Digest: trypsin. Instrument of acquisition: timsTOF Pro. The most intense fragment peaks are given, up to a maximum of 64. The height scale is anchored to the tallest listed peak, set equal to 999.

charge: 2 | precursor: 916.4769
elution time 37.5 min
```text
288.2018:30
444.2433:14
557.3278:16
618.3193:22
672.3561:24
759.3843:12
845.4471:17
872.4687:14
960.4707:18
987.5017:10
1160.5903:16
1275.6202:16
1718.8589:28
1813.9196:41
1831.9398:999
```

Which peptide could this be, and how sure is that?
* IKSDIDSLDNITNDLR (almost certain, 99%)

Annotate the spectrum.
288.2018 y2 | 444.2433 b4 | 557.3278 b5 | 618.3193 y5 | 672.3561 b6 | 759.3843 b7 | 845.4471 y7 | 872.4687 b8 | 960.4707 y8 | 987.5017 b9 | 1160.5903 y10 | 1275.6202 y11 | 1718.8589 y15 | 1831.9398 prec